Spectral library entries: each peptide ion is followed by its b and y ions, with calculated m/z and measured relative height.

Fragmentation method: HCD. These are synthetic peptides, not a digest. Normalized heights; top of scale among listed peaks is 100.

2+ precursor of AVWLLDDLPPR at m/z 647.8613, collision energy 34
171.113|11%(b2+) 175.119|28%(y1+)
272.172|53%(y2+) 357.192|44%(b3+)
369.224|71%(y3+) 470.276|16%(b4+)
482.309|72%(y4+) 583.360|5%(b5+)
597.336|27%(y5+) 712.362|45%(y6+)
825.446|100%(y7+) 938.531|51%(y8+)
1124.610|28%(y9+)

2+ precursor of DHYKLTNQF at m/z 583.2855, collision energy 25
166.086|14%(y1+) 253.093|100%(b2+)
294.145|16%(y2+) 379.695|3%(b6++)
408.188|9%(y3+) 416.156|24%(b3+)
436.717|9%(b7++) 457.243|2%(y7++)
500.746|63%(b8++) 509.235|6%(y4+)
525.772|26%(y8++) 544.251|9%(b4+)
622.320|4%(y5+) 657.336|11%(b5+)
750.414|23%(y6+) 758.383|16%(b6+)
872.426|20%(b7+) 913.478|69%(y7+)
1000.485|7%(b8+)

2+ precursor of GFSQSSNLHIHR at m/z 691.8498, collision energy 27
175.119|36%(y1+) 205.097|23%(b2+)
292.129|11%(b3+) 312.178|72%(y2+)
420.188|3%(b4+) 425.262|42%(y3+)
438.744|5%(y7++) 482.260|13%(y8++)
507.220|5%(b5+) 546.289|16%(y9++)
562.321|51%(y4+) 589.805|100%(y10++)
663.339|10%(y11++) 675.405|16%(y5+)
708.295|3%(b7+) 789.448|18%(y6+)
821.379|10%(b8+) 876.480|39%(y7+)
958.438|28%(b9+) 963.512|66%(y8+)
1071.522|31%(b10+) 1091.570|13%(y9+)
1178.603|16%(y10+) 1208.581|21%(b11+)

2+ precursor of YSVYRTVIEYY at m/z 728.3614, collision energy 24
182.081|30%(y1+) 251.103|7%(b2+)
345.145|60%(y2+) 350.171|1%(b3+)
435.229|3%(b7++) 474.187|12%(y3+)
491.771|4%(b8++) 556.293|28%(b9++)
587.271|5%(y4+) 603.314|1%(y9++)
637.824|14%(b10++) 646.830|1%(y10++)
669.336|5%(b5+) 686.340|1%(y5+)
770.383|3%(b6+) 869.452|23%(b7+)
943.488|4%(y7+) 982.536|52%(b8+)
1106.552|9%(y8+) 1111.578|100%(b9+)
1205.620|7%(y9+) 1274.642|25%(b10+)
1292.652|3%(y10+)

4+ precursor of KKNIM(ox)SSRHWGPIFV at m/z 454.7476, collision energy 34
118.086|53%(y1+) 129.102|37%(b2++)
240.135|2%(b6+++) 257.197|4%(b2+)
265.155|30%(y2+) 371.240|3%(b3+)
403.215|3%(b7++) 428.893|2%(b10+++)
447.900|62%(b11+++) 480.251|45%(b12+++)
481.266|5%(b8++) 484.324|3%(b4+)
517.945|4%(b13+++) 549.795|26%(b9++)
549.796|26%(y9++) 593.312|2%(y10++)
642.835|7%(b10++) 671.346|100%(b11++)
719.872|7%(b12++) 776.414|13%(b13++)

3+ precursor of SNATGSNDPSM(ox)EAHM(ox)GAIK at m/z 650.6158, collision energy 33
147.113|16%(y1+) 202.082|100%(b2+)
260.197|6%(y2+) 273.119|29%(b3+)
331.234|3%(y3+) 388.255|7%(y4+)
431.188|4%(b5+) 535.291|11%(y5+)
602.278|53%(y11++) 659.792|10%(y12++)
672.350|10%(y6+) 716.813|10%(y13++)
743.387|10%(y7+) 760.329|11%(y14++)
788.840|22%(y15++) 839.364|19%(y16++)
872.429|8%(y8+) 874.883|7%(y17++)
1203.550|17%(y11+)

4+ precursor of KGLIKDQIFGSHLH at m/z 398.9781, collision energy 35
136.078|1%(y3+++) 156.077|100%(y1+)
186.124|5%(b2+) 203.614|23%(y3++)
247.130|14%(y4++) 269.161|57%(y2+)
275.640|16%(y5++) 299.208|19%(b3+)
328.211|7%(b6++) 349.174|29%(y6++)
392.240|6%(b7++) 405.716|3%(y7++)
406.220|27%(y3+) 412.292|31%(b4+)
448.782|2%(b8++) 488.937|1%(y13+++)
493.252|18%(y4+) 540.387|2%(b5+)
550.273|80%(y5+) 591.307|9%(y10++)
647.849|3%(y11++) 697.342|51%(y6+)
783.472|4%(b7+) 810.426|6%(y7+)
938.484|1%(y8+) 1053.511|4%(y9+)

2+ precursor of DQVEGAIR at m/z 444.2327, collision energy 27
175.119|10%(y1+) 244.093|100%(b2+)
273.156|1%(y5++) 288.203|6%(y2+)
322.690|2%(y6++) 343.161|12%(b3+)
359.240|4%(y3+) 386.719|1%(y7++)
416.262|49%(y4+) 472.204|1%(b4+)
545.304|87%(y5+) 600.262|1%(b6+)
644.373|90%(y6+)